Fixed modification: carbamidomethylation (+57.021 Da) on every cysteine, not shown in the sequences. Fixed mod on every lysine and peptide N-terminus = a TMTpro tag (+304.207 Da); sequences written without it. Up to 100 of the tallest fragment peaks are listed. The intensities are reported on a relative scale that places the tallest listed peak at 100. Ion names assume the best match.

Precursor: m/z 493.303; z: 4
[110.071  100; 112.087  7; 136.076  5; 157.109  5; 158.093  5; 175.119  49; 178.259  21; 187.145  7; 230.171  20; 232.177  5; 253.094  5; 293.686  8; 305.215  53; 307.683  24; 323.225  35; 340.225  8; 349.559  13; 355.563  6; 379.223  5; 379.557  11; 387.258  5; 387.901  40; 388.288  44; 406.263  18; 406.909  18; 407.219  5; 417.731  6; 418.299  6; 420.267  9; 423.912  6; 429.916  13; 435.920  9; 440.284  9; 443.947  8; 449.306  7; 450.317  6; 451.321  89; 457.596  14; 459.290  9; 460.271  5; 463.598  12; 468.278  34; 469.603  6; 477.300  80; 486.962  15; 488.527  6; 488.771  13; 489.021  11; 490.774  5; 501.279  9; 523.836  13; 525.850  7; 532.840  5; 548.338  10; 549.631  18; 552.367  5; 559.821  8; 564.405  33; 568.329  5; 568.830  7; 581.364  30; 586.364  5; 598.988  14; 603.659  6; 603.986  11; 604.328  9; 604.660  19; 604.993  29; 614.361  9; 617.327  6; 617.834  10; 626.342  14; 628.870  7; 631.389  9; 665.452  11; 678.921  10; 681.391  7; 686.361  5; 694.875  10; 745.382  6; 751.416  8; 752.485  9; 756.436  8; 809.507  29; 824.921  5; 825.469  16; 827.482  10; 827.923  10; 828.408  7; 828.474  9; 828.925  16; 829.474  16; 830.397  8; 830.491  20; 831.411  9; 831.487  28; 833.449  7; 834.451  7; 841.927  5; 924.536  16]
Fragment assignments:
451.321: y1 +K
564.405: y2 +L
665.452: y3 +T
752.485: y4 +S
809.507: y5 +G
924.536: y6 +N[Deamidated]
678.921: y7^2 +K
406.263: b1 +T
477.300: b2 +A
614.361: b3 +H
307.683: b3^2
523.836: b4^2 +K
349.559: b4^3
387.901: b5^3 +N[Deamidated]
406.909: b6^3 +G
435.920: b7^3 +S
469.603: b8^3 +T
459.290: b2-18
449.306: a2
586.364: a3
756.436: internal AHKN[Deamidated]
110.071: imm(H)
305.215: intact tag
Top hit: TAHKN[Deamidated]GSTLK
Confidence: secure
Also possible: -
Modified residues: deamidation on N5 | Formula: C68[13C]21H151N17[15N]6O25 | Matched intensity: 41% | Bonds covered: 9 of 9 | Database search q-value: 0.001 | Measured neutral mass: 1969.183 Da

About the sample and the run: This one is from Mus musculus. The sample: material: heart. The protease used was trypsin. Fragmentation: HCD; instrument: Orbitrap Fusion Lumos.